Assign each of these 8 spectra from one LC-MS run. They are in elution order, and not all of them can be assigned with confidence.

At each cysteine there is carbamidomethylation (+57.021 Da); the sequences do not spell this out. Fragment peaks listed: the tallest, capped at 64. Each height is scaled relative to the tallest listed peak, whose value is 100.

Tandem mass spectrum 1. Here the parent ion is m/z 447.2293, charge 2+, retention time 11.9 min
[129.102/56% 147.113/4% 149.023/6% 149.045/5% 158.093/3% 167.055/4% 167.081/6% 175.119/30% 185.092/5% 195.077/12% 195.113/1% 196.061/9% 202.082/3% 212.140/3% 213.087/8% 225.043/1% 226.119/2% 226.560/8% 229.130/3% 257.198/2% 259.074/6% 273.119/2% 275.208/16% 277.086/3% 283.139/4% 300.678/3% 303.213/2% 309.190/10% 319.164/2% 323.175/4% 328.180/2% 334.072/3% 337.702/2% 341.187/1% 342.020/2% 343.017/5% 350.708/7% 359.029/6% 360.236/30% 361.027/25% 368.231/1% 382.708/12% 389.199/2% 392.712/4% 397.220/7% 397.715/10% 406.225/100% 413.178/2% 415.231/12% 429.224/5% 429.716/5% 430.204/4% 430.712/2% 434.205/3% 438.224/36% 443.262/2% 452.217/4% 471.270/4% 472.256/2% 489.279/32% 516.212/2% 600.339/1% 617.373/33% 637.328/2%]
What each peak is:
158.093	y1-NH3+
175.119	y1+
213.087	b2-CH4SO+
259.074	b2-H2O+
277.086	b2+
300.678	y5-NH3++
303.213	y2+
309.190	y5++
350.708	y6-CH4SO++
360.236	y3+
382.708	y6++
415.231	precursor-CH4SO++
438.224	precursor-H2O++
443.262	internal KEGK
471.270	y4-H2O+
472.256	y4-NH3+
489.279	y4+
516.212	b4-H2O+
617.373	y5+
Proposed sequence: EM[Oxidation]KEGKR (confidence 95%)
Molecular formula: C35H64N12O13S | Theoretical neutral mass: 892.4437 Da | Mass error: +0.4 ppm | Share of listed intensity explained: 40% | Neutral mass: 892.444 Da

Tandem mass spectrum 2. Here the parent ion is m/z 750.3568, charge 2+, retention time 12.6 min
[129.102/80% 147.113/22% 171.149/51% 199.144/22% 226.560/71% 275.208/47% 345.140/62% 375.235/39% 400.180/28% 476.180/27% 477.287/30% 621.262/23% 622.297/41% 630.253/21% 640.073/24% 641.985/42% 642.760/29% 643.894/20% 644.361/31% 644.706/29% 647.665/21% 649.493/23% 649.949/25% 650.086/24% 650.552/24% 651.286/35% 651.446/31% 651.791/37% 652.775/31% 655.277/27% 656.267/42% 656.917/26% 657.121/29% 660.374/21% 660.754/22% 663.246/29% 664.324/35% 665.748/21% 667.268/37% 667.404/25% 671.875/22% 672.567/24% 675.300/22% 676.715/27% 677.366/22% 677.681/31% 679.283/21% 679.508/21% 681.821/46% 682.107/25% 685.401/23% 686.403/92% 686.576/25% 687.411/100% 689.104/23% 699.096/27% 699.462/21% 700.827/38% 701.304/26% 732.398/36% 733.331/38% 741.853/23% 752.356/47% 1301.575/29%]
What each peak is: nothing assigned
Proposed sequence: no peptide assigned
Neutral mass: 1498.699 Da

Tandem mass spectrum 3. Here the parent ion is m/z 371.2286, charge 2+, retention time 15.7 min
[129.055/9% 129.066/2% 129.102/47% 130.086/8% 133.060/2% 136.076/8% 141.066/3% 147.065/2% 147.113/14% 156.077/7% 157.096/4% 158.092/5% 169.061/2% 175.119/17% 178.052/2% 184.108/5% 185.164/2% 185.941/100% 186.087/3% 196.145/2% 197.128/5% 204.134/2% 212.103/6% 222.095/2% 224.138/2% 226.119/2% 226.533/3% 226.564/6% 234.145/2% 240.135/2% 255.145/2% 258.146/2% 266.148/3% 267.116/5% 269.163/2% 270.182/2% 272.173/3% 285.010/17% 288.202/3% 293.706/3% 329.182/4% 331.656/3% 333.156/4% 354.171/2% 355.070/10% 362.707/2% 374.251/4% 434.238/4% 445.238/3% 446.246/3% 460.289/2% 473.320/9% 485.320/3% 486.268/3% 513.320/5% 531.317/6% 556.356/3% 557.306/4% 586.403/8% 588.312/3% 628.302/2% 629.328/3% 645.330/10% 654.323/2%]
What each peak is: nothing assigned
Proposed sequence: none found
Neutral mass: 740.443 Da

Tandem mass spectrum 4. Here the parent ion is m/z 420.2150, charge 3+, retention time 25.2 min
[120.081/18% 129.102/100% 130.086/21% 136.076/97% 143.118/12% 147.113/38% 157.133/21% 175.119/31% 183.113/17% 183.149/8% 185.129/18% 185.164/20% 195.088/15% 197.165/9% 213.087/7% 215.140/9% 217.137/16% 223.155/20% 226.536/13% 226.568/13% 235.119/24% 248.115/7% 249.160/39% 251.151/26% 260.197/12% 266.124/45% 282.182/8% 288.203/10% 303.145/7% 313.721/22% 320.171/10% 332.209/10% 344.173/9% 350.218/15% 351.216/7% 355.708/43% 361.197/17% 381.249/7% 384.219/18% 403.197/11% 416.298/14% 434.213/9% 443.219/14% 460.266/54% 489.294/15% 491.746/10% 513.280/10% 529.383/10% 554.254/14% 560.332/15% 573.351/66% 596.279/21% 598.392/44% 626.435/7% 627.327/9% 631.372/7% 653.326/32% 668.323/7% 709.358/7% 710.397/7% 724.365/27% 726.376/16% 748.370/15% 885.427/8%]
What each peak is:
129.102	y1-H2O+
130.086	y1-NH3+
136.076	imm(Y)
147.113	y1+
249.160	a2+
260.197	y2+
434.213	y7-H2O++
443.219	y7++
491.746	y8++
748.370	y6+
885.427	y7+
Proposed sequence: YIPHTEEEIK (confidence 85%)
Molecular formula: C57H87N13O19 | Theoretical neutral mass: 1257.6241 Da | Mass error: -0.8 ppm | Share of listed intensity explained: 28% | Neutral mass: 1257.623 Da
Further peaks fit a co-eluting peptide: HLVYNAAWRK/3 at m/z 419.90, with b2+ 251.151, b3+ 350.218, y3+ 489.294, b4+ 513.280, y4+ 560.332, b5+ 627.327

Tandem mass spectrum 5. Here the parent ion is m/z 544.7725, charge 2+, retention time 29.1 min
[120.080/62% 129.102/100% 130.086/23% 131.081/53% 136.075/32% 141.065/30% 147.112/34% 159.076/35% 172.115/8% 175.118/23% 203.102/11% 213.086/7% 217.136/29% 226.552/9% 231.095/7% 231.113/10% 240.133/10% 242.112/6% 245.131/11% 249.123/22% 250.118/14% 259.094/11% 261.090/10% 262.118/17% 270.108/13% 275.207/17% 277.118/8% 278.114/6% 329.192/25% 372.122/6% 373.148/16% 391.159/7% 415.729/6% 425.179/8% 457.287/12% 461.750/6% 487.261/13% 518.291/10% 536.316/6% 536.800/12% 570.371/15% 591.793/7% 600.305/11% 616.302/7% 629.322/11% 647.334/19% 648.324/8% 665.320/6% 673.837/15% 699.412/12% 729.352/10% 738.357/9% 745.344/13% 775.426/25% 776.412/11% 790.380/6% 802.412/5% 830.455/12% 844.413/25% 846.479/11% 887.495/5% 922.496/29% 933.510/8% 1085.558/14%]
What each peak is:
175.118	y1+
231.095	a2+
259.094	b2+
329.192	y3+
372.122	b3-H2O+
415.729	y7++
457.287	y4+
570.371	y5+
699.412	y6+
830.455	y7+
Proposed sequence: EEMELKPGR (confidence 90%)
Molecular formula: C45H77N13O16S | Theoretical neutral mass: 1087.5332 Da | Mass error: -2.5 ppm | Share of listed intensity explained: 13% | Neutral mass: 1087.530 Da
Further peaks fit a co-eluting peptide: GTEFNYFKENEKK/3 at m/z 545.26, with y1+ 147.112, b2+ 159.076, y2+ 275.207, y4+ 518.291, y5+ 647.334, y6+ 775.426, y7+ 922.496, y8+ 1085.558

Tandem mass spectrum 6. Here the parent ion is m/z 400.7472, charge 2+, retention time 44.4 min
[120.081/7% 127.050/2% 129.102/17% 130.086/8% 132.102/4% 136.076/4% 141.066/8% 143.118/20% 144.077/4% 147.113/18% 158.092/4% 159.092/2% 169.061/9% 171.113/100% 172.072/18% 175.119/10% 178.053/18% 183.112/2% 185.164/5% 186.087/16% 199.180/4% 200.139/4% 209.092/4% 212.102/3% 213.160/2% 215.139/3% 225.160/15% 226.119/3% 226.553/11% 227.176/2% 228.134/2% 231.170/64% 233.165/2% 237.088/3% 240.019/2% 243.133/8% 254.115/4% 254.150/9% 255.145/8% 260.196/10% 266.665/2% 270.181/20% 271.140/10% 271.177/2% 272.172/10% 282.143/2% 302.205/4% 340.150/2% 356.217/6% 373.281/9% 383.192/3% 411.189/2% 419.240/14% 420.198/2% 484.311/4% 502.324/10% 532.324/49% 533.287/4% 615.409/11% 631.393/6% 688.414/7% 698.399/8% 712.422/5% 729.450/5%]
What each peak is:
129.102	y1-H2O+
130.086	y1-NH3+
147.113	y1+
158.092	a2+
169.061	b2-NH3+
186.087	b2+
260.196	y2+
271.177	a3+
282.143	b3-NH3+
373.281	y3+
411.189	b4-NH3+
484.311	y4-H2O+
502.324	y4+
615.409	y5+
712.422	y6-NH3+
729.450	y6+
Proposed sequence: ANIELLK (confidence 90%); or ANLEILK (confidence 5%)
Mass alone cannot separate the I and L versions.
Molecular formula: C36H65N9O11 | Theoretical neutral mass: 799.4804 Da | Mass error: -0.6 ppm | Share of listed intensity explained: 20% | Neutral mass: 799.480 Da
Further peaks fit a co-eluting peptide: NGVLFPR/2 at m/z 401.73, with b2+ 172.072, y1+ 175.119, b3+ 271.140, y2+ 272.172, y3+ 419.240, y4+ 532.324, y5+ 631.393, y6+ 688.414

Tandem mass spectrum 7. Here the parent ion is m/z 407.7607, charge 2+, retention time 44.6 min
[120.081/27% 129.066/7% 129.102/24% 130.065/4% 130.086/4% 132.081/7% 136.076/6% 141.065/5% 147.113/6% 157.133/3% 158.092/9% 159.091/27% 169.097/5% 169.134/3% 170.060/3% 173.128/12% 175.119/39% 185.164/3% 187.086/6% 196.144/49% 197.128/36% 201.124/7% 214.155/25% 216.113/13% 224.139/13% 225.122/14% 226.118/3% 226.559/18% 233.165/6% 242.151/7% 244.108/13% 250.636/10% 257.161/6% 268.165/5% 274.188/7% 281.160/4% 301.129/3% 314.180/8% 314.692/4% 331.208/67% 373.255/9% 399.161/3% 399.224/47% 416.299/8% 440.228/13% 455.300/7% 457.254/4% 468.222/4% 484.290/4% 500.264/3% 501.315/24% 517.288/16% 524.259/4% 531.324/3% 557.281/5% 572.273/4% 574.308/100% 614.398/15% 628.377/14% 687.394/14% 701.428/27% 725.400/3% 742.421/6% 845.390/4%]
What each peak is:
158.092	y1-NH3+
173.128	a2+
175.119	y1+
201.124	b2+
257.161	y2-NH3+
274.188	y2+
373.255	y3+
484.290	y4-NH3+
501.315	y4+
614.398	y5+
701.428	y6+
Proposed sequence: LSIQVVR (confidence 95%)
Molecular formula: C36H67N11O10 | Theoretical neutral mass: 813.5072 Da | Mass error: -0.5 ppm | Share of listed intensity explained: 18% | Neutral mass: 813.507 Da

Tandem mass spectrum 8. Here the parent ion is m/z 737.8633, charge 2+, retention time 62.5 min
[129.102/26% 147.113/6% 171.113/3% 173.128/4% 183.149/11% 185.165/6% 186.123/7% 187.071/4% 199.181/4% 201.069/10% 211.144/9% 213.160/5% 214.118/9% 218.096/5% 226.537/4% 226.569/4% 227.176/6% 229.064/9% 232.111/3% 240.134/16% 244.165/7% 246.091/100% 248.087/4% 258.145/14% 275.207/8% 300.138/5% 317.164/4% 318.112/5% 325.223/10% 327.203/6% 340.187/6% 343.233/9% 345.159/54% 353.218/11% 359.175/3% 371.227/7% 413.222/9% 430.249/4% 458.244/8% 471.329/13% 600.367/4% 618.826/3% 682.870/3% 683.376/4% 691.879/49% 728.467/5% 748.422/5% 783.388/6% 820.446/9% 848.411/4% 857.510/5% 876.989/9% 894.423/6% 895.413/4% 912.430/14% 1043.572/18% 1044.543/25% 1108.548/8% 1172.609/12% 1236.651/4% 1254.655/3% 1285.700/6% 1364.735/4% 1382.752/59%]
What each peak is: nothing assigned
Proposed sequence: none found
Neutral mass: 1473.712 Da
A peptide near this m/z would explain some peaks: MNVILGSIPLEGEEKEPVKK/3 at m/z 737.41, with y1+ 147.113, b2+ 246.091, y2+ 275.207, b3+ 345.159, b4+ 458.244, y4+ 471.329, y6+ 728.467, y7+ 857.510, y9+ 1043.572, y10+ 1172.609, y11+ 1285.700, y12+ 1382.752

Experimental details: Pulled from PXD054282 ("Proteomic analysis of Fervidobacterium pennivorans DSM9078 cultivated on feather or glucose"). The biological source of the sample is Fervidobacterium pennivorans DSM 9078. The peptides come from proteins digested with trypsin. Spectra were acquired on Orbitrap Exploris 480.